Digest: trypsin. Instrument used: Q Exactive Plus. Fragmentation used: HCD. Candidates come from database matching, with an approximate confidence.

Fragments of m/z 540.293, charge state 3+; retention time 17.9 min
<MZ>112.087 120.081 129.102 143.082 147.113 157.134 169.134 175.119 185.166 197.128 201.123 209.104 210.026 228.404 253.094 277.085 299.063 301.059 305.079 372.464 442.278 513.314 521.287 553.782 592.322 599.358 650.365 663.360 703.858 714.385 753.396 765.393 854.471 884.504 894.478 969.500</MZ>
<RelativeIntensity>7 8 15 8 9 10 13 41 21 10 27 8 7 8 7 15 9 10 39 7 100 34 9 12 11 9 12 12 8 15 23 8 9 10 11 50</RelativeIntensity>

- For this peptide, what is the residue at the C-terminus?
  It is arginine (R).

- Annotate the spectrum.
  175.12: y1 +R
442.28: y4 +PAV
513.31: y5 +A
650.37: y6 +H
765.39: y7 +D
703.86: y12++
753.40: y13++ +V
854.47: b7
969.50: b8 +D
553.78: b9++ +H
185.17: a2
209.10: int(HA)
253.09: int(DH)
112.09: imm R-NH3

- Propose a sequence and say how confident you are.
  IVDRELQDHAPAVR [very strong, 99%]

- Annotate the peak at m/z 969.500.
  Ion b8 is the peak at m/z 969.500: the first 8 residues (IVDRELQD), charge 1+.